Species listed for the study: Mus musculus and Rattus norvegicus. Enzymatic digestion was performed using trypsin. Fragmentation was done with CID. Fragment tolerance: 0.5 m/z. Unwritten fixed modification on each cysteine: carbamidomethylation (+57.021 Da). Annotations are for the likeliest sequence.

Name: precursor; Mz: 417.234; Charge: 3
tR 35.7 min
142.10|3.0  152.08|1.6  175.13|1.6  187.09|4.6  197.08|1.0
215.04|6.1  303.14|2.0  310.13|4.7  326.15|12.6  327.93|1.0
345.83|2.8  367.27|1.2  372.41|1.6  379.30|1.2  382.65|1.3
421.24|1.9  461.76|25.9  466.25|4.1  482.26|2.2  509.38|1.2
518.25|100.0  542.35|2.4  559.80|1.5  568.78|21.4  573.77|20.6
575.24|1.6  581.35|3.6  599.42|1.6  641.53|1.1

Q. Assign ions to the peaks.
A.
y3 +GAR 303.14
y4 +Y 466.25
y6++ +GK 326.15
y9++ +VGD 461.76
y10++ +I 518.25
y10+++ 345.83
y11++ +T 568.78
b2 +LT 215.04
b3-H2O 310.13
b6-H2O 581.35
a2 187.09

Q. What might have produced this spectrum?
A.
1. LTIVGDGKYGAR (0.99)

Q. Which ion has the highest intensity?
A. m/z 518.25 is identified as y10++, representing the last 10 residues (IVGDGKYGAR), charge 2+.

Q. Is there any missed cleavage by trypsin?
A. Total missed: 1 (after K8).

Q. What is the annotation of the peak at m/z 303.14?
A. m/z 303.14 is identified as y3, representing the last 3 residues (GAR), charge 1+.

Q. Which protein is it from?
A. Glutamate receptor 2 (Gria2, P23819, Mus musculus), residues 463 to 474 (other genes whose proteins hold it: 1).